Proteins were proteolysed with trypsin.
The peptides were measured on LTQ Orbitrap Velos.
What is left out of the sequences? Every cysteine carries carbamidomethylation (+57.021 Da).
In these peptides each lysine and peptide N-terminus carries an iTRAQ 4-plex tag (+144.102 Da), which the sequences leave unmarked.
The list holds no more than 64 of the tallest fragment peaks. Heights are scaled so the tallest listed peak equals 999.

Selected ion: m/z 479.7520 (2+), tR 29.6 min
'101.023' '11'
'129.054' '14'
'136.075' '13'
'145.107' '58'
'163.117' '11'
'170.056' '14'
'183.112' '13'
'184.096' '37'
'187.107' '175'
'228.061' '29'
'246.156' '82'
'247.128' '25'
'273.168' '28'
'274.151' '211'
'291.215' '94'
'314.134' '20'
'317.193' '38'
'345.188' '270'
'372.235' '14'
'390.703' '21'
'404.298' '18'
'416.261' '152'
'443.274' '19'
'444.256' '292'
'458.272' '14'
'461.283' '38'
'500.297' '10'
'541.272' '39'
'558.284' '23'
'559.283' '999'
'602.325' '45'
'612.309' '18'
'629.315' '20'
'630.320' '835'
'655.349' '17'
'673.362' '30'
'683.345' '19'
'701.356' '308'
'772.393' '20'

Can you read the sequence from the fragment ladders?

The uncharged mass of the precursor at m/z 479.7520 (2+) is 957.489 Da.

Take a proton (1.007) as the start and read the b series from the N-terminus:
b1 274.151: +273.144 = E with the terminal +144.10
b2 345.188: +71.037 = A
b3 444.256: +99.068 = V
b4 559.283: +115.027 = D
b5 630.320: +71.037 = A
b6 701.356: +71.036 = A
b7 772.393: +71.037 = A
Last b -> MH+ - H2O (whole peptide): 168.09 = perhaps A + P (order unknown)

Partial sequence: EAVDAAA[168.09].

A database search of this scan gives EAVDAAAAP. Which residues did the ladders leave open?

168.09 = AP (calculated 168.090)
Its calculated mass is 957.489 Da, and the precursor gives 957.489.

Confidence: very strong, 99%
Peak identities: 145.107 is whole tag; 187.107 is y2; 246.156 is a1; 274.151 is b1; 317.193 is a2; 345.188 is b2; 416.261 is a3; 444.256 is b3; 541.272 is b4-H2O; 559.283 is b4; 602.325 is a5; 612.309 is b5-H2O; 630.320 is b5; 673.362 is a6; 683.345 is b6-H2O; 701.356 is b6; 772.393 is b7